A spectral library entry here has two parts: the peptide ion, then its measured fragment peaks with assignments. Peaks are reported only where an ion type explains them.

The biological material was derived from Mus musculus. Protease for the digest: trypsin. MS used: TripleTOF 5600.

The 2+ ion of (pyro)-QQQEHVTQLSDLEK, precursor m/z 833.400
240.100 (38) b2
276.155 (66) y2
634.259 (100) b5
705.336 (41) y12-NH3^2+
716.295 (38) b6-NH3
733.334 (66) b6
945.398 (38) b8-NH3
962.433 (50) b8
1162.562 (25) b10
1169.621 (41) y10
1277.558 (50) b11
1390.656 (25) b12
Est. probability: 0.90

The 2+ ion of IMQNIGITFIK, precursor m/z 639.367
101.071 (23) imm(Q)
104.053 (26) imm(M)
120.080 (43) imm(F)
129.101 (17) y1-H2O
130.087 (23) y1-NH3
147.113 (26) y1
217.137 (89) a2
245.128 (37) b2
260.198 (26) y2
285.151 (25) internal NIG
373.183 (17) b3
407.261 (32) y3
508.306 (60) y4
621.381 (25) y5
678.414 (100) y6
791.513 (55) y7
905.538 (60) y8
1015.583 (32) y9-H2O
1016.580 (40) y9-NH3
1033.588 (29) y9
1164.647 (18) y10
Est. probability: 0.99